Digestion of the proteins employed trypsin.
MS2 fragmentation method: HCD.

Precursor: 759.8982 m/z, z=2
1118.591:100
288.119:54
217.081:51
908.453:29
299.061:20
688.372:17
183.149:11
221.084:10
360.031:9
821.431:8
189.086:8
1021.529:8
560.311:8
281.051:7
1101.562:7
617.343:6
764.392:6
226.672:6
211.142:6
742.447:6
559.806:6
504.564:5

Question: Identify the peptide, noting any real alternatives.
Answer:
  SEALPLSGFATVGNR, 99%

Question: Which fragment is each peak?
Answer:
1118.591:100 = y11
288.119:54 = b3
217.081:51 = b2
908.453:29 = y9
299.061:20 = none
688.372:17 = none
183.149:11 = int LP-CO
221.084:10 = none
360.031:9 = none
821.431:8 = y8
189.086:8 = a2
1021.529:8 = y10
560.311:8 = y11²⁺ isotope
281.051:7 = none
1101.562:7 = y11-NH3
617.343:6 = y6
764.392:6 = y7
226.672:6 = none
211.142:6 = int LP
742.447:6 = none
559.806:6 = y11²⁺
504.564:5 = none

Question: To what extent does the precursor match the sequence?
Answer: The m/z calculates to 759.8992, so the error is -1.3 ppm.